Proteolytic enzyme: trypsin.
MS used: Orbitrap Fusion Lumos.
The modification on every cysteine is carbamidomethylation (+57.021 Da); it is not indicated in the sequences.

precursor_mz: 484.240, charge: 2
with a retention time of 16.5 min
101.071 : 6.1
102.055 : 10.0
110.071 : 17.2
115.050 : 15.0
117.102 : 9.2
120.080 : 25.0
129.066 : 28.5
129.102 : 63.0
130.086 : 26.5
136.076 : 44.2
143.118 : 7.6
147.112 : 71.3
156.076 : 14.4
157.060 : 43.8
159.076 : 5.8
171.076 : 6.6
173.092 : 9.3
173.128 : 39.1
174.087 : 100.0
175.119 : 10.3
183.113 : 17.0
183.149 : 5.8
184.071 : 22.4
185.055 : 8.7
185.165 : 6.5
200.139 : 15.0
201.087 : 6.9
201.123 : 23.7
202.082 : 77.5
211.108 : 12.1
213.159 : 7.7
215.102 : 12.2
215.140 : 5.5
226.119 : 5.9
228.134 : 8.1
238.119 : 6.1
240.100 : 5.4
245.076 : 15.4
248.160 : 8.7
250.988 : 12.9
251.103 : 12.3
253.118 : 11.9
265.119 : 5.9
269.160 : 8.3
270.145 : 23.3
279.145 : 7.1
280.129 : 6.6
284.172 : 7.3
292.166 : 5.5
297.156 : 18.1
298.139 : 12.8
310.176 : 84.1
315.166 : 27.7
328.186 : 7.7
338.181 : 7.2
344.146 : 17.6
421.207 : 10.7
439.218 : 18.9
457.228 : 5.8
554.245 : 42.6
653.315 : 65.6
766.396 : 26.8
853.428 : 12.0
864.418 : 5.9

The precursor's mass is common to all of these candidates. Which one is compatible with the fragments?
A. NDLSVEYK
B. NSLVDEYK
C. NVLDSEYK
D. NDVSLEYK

(B)
b and y ions with a match: 4 for A, 9 for B, 4 for C and 4 for D.

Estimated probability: 0.99
What each peak is: 147.112 is y1+, 310.176 is y2+, 439.218 is y3+, 554.245 is y4+, 653.315 is y5+, 766.396 is y6+, 853.428 is y7+, 202.082 is b2+, 315.166 is b3+, 129.102 is y1-H2O+, 130.086 is y1-NH3+, 292.166 is y2-H2O+, 421.207 is y3-H2O+, 184.071 is b2-H2O+, 185.055 is b2-NH3+, 297.156 is b3-H2O+, 298.139 is b3-NH3+, 174.087 is a2+, 173.128 is int(SL-CO), 183.113 is int(SL-H2O), 185.165 is int(LV-CO), 201.123 is int(SL), 213.159 is int(LV), 215.102 is int(VD), 245.076 is int(DE), 328.186 is int(LVD), 344.146 is int(VDE), 457.228 is int(LVDE), 102.055 is imm. E, 136.076 is imm. Y